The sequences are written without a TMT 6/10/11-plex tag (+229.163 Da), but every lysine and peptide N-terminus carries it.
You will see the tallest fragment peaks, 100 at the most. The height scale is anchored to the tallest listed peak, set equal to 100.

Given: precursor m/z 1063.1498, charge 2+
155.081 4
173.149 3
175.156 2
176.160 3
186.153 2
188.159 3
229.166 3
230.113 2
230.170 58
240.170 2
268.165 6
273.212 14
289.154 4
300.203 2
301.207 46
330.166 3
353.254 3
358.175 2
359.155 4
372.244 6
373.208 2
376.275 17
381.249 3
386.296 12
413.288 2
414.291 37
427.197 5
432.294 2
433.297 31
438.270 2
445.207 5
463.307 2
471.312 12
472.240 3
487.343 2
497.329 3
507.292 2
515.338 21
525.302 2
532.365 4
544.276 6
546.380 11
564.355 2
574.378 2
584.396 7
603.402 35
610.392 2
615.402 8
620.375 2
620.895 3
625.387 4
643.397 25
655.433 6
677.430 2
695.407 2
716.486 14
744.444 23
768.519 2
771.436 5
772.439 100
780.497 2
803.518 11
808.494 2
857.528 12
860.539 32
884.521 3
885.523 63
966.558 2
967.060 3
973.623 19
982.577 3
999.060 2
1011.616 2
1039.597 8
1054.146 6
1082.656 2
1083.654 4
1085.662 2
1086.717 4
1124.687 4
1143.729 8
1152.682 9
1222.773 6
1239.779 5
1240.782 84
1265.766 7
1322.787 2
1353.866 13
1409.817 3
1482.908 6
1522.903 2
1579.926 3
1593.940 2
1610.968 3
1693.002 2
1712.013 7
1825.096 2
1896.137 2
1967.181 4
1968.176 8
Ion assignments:
376.275: y1 +K
433.297: y2 +G
546.380: y3 +L
603.402: y4 +G
716.486: y5 +L
803.518: y6 +S
860.539: y7 +G
973.623: y8 +L
1086.717: y9 +L
1143.729: y10 +G
1240.782: y11 +P
620.895: y11^2+
1353.866: y12 +L
677.430: y12^2+
1482.908: y13 +E
1610.968: y14 +Q
1712.013: y15 +T
1825.096: y16 +I
301.207: b1 +A
414.291: b2 +I
515.338: b3 +T
643.397: b4 +Q
772.439: b5 +E
885.523: b6 +L
982.577: b7 +P
1039.597: b8 +G
1152.682: b9 +L
1265.766: b10 +L
1322.787: b11 +G
1409.817: b12 +S
1522.903: b13 +L
1579.926: b14 +G
1693.002: b15 +L
1222.773: y11-18
1593.940: y14-17
497.329: b3-18
625.387: b4-18
273.212: a1
386.296: a2
487.343: a3
615.402: a4
744.444: a5
857.528: a6
1124.687: a9
1054.146: p-18^2+
155.081: internal PG
230.113: internal TQ
268.165: internal LPG
359.155: internal TQE
381.249: internal LPGL
438.270: internal PGLLG
472.240: internal ITQE
525.302: internal PGLLGS
230.170: whole tag
Candidates, best first:
* AITQELPGLLGSLGLGK, probability 0.99
Calculated mass: 2124.2924 Da; Error: -3.5 ppm; Intensity explained: 84%; Protein's organism: Equus caballus; Neutral mass: 2124.285 Da

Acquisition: Sample from Equus caballus. Experimental condition: strain: Warmblood; material: gluteus medius muscle; mixed groups: myofibrillar myopathy and control horses in one TMT10 set; extract: RIPA buffer protein extract, tryptic peptides. Proteolysis was carried out with trypsin. Spectra were acquired on Q Exactive HF.